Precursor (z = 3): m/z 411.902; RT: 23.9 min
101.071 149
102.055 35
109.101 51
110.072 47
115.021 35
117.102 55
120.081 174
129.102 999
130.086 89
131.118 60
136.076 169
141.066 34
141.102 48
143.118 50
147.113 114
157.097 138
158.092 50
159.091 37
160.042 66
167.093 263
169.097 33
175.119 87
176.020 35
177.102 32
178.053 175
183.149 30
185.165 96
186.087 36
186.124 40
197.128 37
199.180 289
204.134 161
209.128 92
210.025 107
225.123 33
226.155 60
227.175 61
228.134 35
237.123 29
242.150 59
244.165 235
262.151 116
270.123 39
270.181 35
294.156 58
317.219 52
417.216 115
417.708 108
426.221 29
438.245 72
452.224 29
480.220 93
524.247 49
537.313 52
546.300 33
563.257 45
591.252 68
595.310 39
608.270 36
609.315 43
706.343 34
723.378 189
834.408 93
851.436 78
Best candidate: GVIIQGEVH[+57.0215]PK
Chance of being right: 90%
Elemental formula: C55H92N16O16
Matched intensity: 55%
Cleavages seen: 8 of 10
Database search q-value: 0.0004
Order taken from the database: G1-V2, G6-E7
Fragment ions: 147.113 y1, 244.165 y2, 438.245 y3, 537.313 y4, 723.378 y6, 851.436 y7, 426.221 y7^2, 157.097 b2, 270.181 b3, 130.086 y1-NH3, 226.155 y2-H2O, 834.408 y7-NH3, 417.216 y7-H2O^2, 417.708 y7-NH3^2, 129.102 a2, 158.092 QG-CO internal, 186.087 QG internal, 199.180 II-CO internal, 227.175 II internal, 242.150 IQ internal, 294.156 VH[+57.0215] internal, 480.220 GEVH[+57.0215] internal, 101.071 imm(Q), 102.055 imm(E), 110.072 imm(H)

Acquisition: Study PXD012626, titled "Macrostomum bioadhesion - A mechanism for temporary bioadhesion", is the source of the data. The sample under study is from Macrostomum lignano. Footprint, tail tissue or PNA pull-down proteins reduced (DTT), alkylated (iodoacetamide), digested with trypsin, chymotrypsin, V8, LysC or LysN, ZipTip C18 cleanup; nano-HPLC C18 column coupled to Q Exactive. Sample details: strain: DV1; material: adhesive footprints. Digestion enzyme: trypsin. Peptides were fragmented with HCD and the spectra were recorded on Q Exactive.